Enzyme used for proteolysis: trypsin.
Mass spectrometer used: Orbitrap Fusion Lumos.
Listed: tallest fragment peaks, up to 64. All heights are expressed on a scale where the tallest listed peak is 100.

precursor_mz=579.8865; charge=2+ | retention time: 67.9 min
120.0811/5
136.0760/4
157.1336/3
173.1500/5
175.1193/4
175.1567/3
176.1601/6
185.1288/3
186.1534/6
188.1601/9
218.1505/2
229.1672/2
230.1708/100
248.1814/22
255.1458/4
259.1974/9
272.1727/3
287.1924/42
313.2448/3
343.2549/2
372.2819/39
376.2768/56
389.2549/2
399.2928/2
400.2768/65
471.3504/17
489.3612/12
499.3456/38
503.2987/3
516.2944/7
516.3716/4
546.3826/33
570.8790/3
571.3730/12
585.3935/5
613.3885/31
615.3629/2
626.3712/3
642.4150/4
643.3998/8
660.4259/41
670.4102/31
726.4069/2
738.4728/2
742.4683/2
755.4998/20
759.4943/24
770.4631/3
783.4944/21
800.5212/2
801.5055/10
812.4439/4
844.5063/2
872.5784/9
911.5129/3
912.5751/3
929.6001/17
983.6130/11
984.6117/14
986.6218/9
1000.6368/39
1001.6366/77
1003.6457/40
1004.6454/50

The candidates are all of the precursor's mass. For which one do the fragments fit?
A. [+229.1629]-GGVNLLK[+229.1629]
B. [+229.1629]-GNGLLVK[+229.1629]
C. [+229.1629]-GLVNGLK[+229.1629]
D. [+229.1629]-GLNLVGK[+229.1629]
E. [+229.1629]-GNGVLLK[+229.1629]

Candidate C. Compare the matched b and y ions: 6 for A, 4 for B, 12 for C, 6 for D and 6 for E.

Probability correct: 0.99
What each peak is:
mz,ion
376.2768,y1
489.3612,y2
546.3826,y3
660.4259,y4
759.4943,y5
872.5784,y6
287.1924,b1
400.2768,b2
499.3456,b3
613.3885,b4
670.4102,b5
783.4944,b6
642.4150,y4-H2O
643.3998,y4-NH3
742.4683,y5-NH3
259.1974,a1
372.2819,a2
471.3504,a3
585.3935,a4
755.4998,a6
570.8790,parent-H2O++
571.3730,parent-NH3++
230.1708,cleaved tag